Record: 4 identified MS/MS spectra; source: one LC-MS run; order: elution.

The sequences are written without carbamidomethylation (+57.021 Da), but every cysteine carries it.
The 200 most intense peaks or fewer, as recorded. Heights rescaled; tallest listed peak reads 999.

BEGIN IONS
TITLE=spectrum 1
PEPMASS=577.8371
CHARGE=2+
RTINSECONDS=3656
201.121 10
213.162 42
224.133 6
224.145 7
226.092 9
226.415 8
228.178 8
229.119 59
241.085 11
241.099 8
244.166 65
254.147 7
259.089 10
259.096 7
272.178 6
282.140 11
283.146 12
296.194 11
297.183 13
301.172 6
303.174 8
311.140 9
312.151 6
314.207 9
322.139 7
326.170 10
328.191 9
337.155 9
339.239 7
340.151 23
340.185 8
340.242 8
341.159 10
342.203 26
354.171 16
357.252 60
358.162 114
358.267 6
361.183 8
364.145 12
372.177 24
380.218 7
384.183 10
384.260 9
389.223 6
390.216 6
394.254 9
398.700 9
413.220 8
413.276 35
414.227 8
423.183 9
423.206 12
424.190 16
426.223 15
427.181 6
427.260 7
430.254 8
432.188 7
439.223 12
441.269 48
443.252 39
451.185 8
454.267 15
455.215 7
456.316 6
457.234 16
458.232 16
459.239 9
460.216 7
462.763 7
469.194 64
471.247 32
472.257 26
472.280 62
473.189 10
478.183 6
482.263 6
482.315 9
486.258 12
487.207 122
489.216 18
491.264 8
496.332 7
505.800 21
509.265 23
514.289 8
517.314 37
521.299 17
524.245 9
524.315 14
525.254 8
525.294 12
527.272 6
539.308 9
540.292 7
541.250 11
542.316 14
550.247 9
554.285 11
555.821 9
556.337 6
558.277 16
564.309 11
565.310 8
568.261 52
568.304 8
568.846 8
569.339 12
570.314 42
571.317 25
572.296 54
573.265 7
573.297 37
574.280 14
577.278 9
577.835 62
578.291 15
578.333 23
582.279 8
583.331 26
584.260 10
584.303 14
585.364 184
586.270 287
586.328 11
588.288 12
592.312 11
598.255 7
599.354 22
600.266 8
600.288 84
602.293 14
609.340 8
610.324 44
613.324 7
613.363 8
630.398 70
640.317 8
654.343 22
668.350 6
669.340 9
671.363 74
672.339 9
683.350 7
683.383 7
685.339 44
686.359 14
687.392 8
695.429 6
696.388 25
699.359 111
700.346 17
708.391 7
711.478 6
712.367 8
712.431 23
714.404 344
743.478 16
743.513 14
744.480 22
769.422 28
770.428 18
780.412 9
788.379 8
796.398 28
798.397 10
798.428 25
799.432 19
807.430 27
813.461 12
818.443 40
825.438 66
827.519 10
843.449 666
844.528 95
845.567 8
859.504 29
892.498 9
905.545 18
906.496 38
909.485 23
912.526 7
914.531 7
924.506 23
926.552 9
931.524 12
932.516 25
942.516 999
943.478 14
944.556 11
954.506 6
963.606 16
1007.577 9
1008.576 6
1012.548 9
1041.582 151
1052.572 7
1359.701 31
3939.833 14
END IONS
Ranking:
1) LVVEELDIPK | secure, 99%
Peak identities: 244.166: y2, 357.252: y3, 472.280: y4, 585.364: y5, 714.404: y6, 843.449: y7, 942.516: y8, 1041.582: y9, 521.299: y9++, 213.162: b2, 441.269: b4, 570.314: b5, 798.428: b7, 339.239: y3-H2O, 454.267: y4-H2O, 696.388: y6-H2O, 825.438: y7-H2O, 413.220: y7-H2O++, 924.506: y8-H2O, 462.763: y8-H2O++, 780.412: b7-H2O, 413.276: a4, 542.316: a5, 770.428: a7, 577.835: parent++, 229.119: int(VE), 326.170: int(DIP), 328.191: int(VVE), 340.151: int(VEE-H2O), 342.203: int(LDI), 358.162: int(VEE), 372.177: int(EEL), 457.234: int(VVEE), 471.247: int(VEEL), 487.207: int(EELD), 571.317: b5 M+1, 578.333: parent++ M+1, 799.432: b7 M+1

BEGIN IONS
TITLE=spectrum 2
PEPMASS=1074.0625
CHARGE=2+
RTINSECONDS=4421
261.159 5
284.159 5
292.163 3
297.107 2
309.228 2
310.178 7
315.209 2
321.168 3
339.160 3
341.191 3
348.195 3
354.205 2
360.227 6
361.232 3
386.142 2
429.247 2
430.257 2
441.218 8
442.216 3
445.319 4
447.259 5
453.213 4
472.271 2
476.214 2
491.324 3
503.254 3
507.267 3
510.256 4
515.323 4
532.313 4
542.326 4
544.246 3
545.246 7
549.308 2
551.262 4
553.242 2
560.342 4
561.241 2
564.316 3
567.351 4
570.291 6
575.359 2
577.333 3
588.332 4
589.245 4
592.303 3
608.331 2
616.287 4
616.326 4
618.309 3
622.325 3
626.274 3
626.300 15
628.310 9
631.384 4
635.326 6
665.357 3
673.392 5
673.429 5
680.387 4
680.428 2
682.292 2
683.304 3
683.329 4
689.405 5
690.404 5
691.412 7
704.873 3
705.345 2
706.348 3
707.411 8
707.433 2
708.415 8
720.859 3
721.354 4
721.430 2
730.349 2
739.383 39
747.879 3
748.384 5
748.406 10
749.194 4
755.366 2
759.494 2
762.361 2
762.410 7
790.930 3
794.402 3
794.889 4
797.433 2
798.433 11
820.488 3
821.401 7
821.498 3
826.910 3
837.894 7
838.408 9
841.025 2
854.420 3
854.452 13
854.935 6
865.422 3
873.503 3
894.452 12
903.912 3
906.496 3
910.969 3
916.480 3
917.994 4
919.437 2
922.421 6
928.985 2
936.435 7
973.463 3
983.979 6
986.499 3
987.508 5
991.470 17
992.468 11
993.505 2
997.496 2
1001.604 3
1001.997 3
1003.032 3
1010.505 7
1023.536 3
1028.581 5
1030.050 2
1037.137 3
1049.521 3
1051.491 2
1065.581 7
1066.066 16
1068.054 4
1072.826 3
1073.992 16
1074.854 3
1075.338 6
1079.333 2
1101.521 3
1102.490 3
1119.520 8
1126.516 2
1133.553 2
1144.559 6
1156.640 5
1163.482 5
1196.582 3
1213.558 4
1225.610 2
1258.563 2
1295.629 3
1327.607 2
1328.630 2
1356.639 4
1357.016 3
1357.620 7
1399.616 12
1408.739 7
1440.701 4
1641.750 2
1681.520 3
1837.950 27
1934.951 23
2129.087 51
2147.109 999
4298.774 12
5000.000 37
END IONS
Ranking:
1) LVFISFLAHQHDLGQMYK | probable, 90%
Peak identities: 310.178: y2, 441.218: y3, 626.300: y5, 739.383: y6, 991.470: y8, 1119.520: y9, 1440.701: y12, 720.859: y12++, 894.452: y15++, 1934.951: y16, 360.227: b3, 560.342: b5, 707.411: b6, 1408.739: b12, 704.873: b12++, 1837.950: b16, 973.463: y8-H2O, 1101.521: y9-H2O, 551.262: y9-H2O++, 689.405: b6-H2O, 910.969: b16-NH3++, 2147.109: parent, 361.232: b3 M+1, 992.468: y8 M+1

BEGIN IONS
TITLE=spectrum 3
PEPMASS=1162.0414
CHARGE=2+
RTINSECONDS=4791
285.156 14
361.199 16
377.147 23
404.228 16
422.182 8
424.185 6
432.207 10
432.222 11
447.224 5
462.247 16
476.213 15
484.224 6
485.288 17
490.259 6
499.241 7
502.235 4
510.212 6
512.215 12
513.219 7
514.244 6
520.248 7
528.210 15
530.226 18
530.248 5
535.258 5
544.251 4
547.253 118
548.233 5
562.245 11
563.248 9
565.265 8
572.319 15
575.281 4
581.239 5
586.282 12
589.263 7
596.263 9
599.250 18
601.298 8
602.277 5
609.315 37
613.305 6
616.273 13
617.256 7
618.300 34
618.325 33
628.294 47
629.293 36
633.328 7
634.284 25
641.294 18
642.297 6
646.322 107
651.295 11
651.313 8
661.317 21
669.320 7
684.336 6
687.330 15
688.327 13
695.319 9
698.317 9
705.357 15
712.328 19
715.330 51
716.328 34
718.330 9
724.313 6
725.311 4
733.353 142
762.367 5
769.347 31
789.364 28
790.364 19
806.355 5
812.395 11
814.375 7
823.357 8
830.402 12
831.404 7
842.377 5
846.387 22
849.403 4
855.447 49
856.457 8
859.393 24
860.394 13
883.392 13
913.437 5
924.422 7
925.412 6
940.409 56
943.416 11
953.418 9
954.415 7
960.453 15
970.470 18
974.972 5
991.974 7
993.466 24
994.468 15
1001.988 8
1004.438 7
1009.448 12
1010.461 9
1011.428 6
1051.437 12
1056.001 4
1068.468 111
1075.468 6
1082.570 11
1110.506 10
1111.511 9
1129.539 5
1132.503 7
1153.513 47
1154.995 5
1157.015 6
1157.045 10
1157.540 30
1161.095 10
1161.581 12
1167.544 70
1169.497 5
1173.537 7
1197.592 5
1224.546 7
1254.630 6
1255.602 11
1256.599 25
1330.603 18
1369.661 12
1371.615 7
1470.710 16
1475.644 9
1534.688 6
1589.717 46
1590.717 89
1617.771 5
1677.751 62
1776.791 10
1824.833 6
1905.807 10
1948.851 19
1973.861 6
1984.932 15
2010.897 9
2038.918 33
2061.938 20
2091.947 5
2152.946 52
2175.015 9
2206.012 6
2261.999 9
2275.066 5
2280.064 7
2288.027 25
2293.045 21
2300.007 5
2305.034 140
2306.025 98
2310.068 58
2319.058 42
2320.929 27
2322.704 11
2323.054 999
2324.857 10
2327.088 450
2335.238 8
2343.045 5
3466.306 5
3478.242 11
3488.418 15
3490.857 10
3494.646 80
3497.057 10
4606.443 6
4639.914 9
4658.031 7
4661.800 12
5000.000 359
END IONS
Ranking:
1) FDINGIEYFNTYGGNPVSCR | probable, 90%
Peak identities: 422.182: y3, 618.300: y5, 846.387: y8, 1009.448: y9, 1110.506: y10, 1224.546: y11, 1371.615: y12, 1776.791: y15, 547.253: b5, 789.364: b7, 1534.688: b13, 715.330: y6-NH3, 823.357: y14-H2O++, 530.226: b5-NH3, 1153.513: parent-NH3++, 716.328: y6-NH3 M+1, 790.364: b7 M+1, 1111.511: y10 M+1

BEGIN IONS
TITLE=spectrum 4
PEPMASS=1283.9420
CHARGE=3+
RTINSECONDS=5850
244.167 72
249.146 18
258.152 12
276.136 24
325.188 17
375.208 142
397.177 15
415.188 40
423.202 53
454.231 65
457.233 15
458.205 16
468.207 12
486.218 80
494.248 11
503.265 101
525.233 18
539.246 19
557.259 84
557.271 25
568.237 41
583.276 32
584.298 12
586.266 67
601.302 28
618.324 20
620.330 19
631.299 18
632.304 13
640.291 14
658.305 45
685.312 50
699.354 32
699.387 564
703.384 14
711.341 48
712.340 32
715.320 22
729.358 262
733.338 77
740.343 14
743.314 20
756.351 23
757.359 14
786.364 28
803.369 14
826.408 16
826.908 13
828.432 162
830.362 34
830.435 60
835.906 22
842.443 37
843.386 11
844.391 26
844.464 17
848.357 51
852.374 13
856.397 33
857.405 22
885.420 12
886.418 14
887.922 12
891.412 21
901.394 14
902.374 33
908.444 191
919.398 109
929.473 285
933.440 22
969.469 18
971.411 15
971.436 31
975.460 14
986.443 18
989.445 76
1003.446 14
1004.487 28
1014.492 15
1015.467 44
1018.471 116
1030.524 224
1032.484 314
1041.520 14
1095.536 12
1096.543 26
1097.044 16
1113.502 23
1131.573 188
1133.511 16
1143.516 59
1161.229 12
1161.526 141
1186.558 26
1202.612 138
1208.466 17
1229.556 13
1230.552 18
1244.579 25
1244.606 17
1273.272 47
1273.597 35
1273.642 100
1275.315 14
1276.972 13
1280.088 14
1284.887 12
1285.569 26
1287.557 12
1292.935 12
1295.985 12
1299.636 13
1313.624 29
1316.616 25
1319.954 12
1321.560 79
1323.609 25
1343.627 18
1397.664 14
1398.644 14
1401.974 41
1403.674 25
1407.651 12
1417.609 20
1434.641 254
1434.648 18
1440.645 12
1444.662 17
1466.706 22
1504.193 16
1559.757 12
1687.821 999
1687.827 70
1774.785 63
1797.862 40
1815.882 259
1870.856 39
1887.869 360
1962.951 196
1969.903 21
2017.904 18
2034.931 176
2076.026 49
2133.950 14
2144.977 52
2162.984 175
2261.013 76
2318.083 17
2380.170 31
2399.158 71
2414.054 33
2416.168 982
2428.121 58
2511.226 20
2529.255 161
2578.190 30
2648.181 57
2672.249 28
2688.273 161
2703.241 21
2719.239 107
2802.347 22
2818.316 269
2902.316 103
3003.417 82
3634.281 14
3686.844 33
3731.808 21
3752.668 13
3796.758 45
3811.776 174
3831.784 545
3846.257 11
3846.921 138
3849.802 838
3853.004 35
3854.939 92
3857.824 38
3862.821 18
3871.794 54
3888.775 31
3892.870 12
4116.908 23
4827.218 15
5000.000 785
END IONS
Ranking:
1) QFFYFDAIECLPEDVFQPPTEAVTTTENKGSLR | probable, 90%
Peak identities: 503.265: y9++, 1095.536: y20++, 2416.168: y22, 2529.255: y23, 2818.316: y25, 276.136: b2, 423.202: b3, 586.266: b4, 733.338: b5, 848.357: b6, 919.398: b7, 1032.484: b8, 1161.526: b9, 1321.560: b10, 1434.641: b11, 842.443: y16-NH3++, 2399.158: y22-NH3, 2511.226: y23-H2O, 2672.249: y24-NH3, 715.320: b5-H2O, 830.362: b6-H2O, 901.394: b7-H2O, 902.374: b7-NH3, 1014.492: b8-H2O, 1015.467: b8-NH3, 1143.516: b9-H2O, 1417.609: b11-NH3, 2428.121: b20-NH3, 1004.487: a8, 458.205: int(FFY)

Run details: The sample comes from Adineta vaga. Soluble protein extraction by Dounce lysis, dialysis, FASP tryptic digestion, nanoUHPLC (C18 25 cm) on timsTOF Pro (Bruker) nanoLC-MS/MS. Recorded for this sample: material: whole animal soluble protein extract. The protein sample was treated with trypsin for digestion. Instrument | timsTOF Pro.